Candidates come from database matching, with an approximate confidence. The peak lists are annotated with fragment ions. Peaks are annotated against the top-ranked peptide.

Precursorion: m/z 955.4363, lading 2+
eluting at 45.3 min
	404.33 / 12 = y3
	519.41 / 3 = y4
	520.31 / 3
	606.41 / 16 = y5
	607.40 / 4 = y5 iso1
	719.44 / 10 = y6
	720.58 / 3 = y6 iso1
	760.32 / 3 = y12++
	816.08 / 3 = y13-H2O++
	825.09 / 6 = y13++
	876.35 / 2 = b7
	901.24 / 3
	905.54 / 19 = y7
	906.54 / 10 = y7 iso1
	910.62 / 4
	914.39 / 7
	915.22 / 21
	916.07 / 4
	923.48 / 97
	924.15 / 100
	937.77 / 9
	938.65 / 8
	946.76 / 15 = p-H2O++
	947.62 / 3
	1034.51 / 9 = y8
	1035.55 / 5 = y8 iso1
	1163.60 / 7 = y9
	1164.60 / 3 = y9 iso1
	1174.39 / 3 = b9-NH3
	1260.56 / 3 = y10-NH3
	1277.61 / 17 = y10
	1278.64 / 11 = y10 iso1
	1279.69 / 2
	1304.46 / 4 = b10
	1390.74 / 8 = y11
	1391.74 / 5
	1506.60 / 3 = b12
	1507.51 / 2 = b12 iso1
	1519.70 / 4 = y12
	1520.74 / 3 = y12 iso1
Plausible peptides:
1. M[+15.9949]NEEINEEWISDKTR (0.99)
Modifications: oxidation on M1
Elemental formula: C79H124N22O31S
Calculated mass: 1908.8524 Da
Intensity explained: 41%
Backbone bonds with an ion: 11 of 14
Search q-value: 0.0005
Measured neutral mass: 1908.858 Da
Residues the ladder does not order: M1-N2, K13-R15

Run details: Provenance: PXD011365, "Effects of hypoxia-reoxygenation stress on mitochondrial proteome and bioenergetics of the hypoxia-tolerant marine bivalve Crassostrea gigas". This sample is of Magallana gigas origin. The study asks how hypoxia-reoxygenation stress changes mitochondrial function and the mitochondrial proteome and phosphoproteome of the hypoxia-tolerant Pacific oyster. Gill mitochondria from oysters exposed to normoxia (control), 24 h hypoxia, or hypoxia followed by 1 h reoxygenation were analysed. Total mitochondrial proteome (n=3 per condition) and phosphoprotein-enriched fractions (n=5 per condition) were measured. Sample conditions: material: gill mitochondria. Cleaved with trypsin. The spectra were recorded with CID fragmentation. Fragment m/z values are accurate only to about 0.5.